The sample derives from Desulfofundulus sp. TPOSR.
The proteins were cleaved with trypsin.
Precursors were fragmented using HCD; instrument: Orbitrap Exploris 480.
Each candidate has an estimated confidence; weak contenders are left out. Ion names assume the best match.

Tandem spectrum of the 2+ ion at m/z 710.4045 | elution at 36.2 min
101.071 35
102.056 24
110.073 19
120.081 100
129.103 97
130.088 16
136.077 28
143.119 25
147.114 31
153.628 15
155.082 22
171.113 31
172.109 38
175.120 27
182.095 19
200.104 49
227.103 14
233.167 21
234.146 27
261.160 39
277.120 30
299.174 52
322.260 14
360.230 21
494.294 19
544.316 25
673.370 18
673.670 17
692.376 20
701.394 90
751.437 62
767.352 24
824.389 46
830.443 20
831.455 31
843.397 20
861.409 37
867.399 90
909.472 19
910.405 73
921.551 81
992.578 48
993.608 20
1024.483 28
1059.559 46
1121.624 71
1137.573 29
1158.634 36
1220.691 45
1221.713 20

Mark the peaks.
147.114: y1 +K
234.146: y2 +S
494.294: y4 +FL
751.437: y7 +GIS
921.551: y9 +GL
992.578: y10 +A
1121.624: y11 +E
1220.691: y12 +V
200.104: b2 +QA
299.174: b3 +V
129.103: y1-18
130.088: y1-17
182.095: b2-18
909.472: b10-17
101.071: a1
172.109: a2
701.394: p-18^2+
143.119: AV-28 internal
171.113: AV internal
233.167: FL-28 internal
261.160: FL internal
102.056: imm(E)
120.081: imm(F)

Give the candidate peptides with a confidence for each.
QAVEAGLGISFLSK (0.90)

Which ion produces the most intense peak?
The peak at m/z 120.081 belongs to imm(F), i.e. the immonium ion of phenylalanine.